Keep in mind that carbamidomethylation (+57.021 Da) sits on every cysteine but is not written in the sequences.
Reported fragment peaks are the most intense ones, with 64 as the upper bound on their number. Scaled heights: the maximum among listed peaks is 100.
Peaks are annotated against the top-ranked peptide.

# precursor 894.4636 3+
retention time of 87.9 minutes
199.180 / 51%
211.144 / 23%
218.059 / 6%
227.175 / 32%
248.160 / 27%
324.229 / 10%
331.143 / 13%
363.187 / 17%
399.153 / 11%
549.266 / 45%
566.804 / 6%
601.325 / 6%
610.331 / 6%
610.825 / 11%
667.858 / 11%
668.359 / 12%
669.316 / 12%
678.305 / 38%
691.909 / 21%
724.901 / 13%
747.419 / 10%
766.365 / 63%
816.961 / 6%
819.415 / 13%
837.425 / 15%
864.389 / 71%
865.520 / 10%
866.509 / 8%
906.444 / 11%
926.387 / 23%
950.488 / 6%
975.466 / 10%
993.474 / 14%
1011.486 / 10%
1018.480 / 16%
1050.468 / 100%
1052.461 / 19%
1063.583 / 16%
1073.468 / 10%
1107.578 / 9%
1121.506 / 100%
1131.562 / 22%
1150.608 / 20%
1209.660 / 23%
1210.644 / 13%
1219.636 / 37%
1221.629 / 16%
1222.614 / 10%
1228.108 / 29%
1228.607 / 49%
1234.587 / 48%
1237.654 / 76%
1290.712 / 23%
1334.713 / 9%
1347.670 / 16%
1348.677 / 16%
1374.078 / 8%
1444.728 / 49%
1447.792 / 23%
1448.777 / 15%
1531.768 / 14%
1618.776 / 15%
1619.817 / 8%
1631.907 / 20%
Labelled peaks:
  248.160 y2 +TK
  363.187 y3 +D
  549.266 y4 +W
  678.305 y5 +E
  864.389 y6 +W
  1050.468 y7 +W
  1121.506 y8 +A
  1234.587 y9 +L
  1347.670 y10 +L
  1444.728 y11 +P
  1531.768 y12 +S
  1618.776 y13 +S
  1228.108 y21^2
  227.175 b2 +LL
  1063.583 b10
  1150.608 b11 +S
  1237.654 b12 +S
  1334.713 b13 +P
  667.858 b13^2
  1447.792 b14 +L
  1631.907 b16 +LA
  331.143 y5-NH3^2
  566.804 b11-H2O^2
  1219.636 b12-H2O
  610.331 b12-H2O^2
  610.825 b12-NH3^2
  199.180 a2
  1209.660 a12
  211.144 int. PL
  324.229 int. PLL
  668.359 b13^2+i
  1228.607 y21^2+i
  1348.677 y10+i
Proposed peptide: LLSSPRPNPTSSPLLAWWEWDTK 0.99
Elemental formula: C125H185N31O35; Calculated monoisotopic mass: 2680.3649 Da; Mass error: +1.5 ppm; Share of listed intensity explained: 70%; Bonds covered: 13 of 22; Source protein: Lysine-specific demethylase 5C (KDM5C, P41229); Measured neutral mass: 2680.369 Da; Order not shown by the fragments: S3-T10, T22-K23

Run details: The biological material was derived from Homo sapiens. Recorded for this sample: strain: U2OS; treatment: hydroxyurea; time: 24 h; extract: His10-SUMO-2 conjugate purification (denaturing). The enzyme used for digestion was trypsin. MS2 fragmentation method: HCD.